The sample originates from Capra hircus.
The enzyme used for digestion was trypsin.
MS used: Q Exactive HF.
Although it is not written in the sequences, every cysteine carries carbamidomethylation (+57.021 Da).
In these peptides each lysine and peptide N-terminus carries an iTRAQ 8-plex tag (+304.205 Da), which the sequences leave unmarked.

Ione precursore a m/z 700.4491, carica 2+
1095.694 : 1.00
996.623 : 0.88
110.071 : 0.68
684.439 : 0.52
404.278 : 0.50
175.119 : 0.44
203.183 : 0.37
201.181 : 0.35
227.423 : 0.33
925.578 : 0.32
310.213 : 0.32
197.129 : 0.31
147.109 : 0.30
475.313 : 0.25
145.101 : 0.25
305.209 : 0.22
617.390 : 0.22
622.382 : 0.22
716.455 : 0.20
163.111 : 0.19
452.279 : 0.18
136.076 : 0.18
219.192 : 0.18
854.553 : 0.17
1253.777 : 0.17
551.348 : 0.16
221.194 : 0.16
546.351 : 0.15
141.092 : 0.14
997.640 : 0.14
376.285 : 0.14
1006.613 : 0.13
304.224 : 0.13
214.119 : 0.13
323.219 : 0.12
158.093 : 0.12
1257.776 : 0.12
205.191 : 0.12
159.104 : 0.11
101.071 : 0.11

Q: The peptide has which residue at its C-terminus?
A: Arginine, R.

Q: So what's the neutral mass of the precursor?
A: 1398.884 Da. Working: subtract the proton mass 1.00728 from the m/z, then multiply by 2.

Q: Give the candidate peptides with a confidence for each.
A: VAAAVPVIISR
ID confidence: firm

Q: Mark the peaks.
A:
m/z 158.093: y1-NH3
m/z 175.119: y1
m/z 214.119: internal-AAA
m/z 305.209: intact tag
m/z 310.213: internal-PVI
m/z 376.285: a1
m/z 404.278: b1
m/z 475.313: b2
m/z 546.351: b3
m/z 617.390: b4
m/z 684.439: y6
m/z 716.455: b5
m/z 854.553: y8
m/z 925.578: y9
m/z 996.623: y10

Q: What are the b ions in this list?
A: b1, b2, b3, b4 and b5.

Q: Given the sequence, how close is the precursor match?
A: The computed m/z is 700.4505; the error is therefore -2.1 ppm.

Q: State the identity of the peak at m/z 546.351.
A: The identity of the m/z 546.351 peak is b3: the first 3 residues (VAA), charge 1+.

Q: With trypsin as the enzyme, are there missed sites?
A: None.